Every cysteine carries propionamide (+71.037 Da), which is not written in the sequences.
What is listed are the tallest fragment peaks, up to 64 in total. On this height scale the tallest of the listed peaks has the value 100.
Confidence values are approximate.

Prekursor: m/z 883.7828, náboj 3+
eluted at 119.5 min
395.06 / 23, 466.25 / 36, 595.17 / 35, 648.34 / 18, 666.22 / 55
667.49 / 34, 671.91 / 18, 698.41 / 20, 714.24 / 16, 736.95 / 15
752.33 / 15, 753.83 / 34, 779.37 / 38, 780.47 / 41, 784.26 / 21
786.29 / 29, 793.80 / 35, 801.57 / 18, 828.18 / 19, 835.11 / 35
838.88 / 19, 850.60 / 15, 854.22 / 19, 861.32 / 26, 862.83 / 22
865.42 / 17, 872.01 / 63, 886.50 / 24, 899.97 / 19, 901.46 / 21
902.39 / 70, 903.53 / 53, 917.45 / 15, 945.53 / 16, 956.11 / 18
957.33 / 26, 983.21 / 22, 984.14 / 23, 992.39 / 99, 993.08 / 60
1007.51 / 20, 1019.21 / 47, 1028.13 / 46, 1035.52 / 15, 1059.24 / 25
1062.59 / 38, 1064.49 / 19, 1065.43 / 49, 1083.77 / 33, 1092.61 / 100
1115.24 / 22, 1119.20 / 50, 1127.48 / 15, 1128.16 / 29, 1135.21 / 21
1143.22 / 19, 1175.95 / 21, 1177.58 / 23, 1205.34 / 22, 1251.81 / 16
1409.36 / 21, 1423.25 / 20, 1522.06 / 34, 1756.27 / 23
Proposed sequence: EAKAQVASISAADTEIGDLIAEAM[Oxidation]TK
ID confidence: 90%
Explained intensity: 41%; Bond coverage: 10 of 25; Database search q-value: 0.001; Neutral mass: 2648.327 Da; Residues the ladder does not order: E1-A7, S8-A12, D13-E15, D18-L19, M24-K26
Matched peaks:
b22^2+ 1092.61
b20^2+ 992.39
y6 666.22
b23-H2O^2+ 1119.20
b21-H2O^2+ 1019.21
b21^2+ 1028.13
y7 779.37
y4 466.25
y5 595.17
b16^2+ 793.80
b22-H2O^2+ 1083.77
b23^2+ 1128.16
y3 395.06
y11 1177.58
b16-H2O^2+ 784.26
b7 698.41
y9 1007.51
y10 1064.49
y6-H2O 648.34
y25-H2O^2+ or b25^2+ 1251.81
b15^2+ 736.95
b12 1127.48

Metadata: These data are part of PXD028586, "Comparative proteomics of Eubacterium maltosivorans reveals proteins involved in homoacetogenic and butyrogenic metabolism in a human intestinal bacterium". The specimen is from Eubacterium maltosivorans. Peptides were produced with trypsin as the protease. Tandem mass spectra were obtained on LTQ Orbitrap by means of CID fragmentation. The fragment scans are low resolution (about ±0.5 m/z).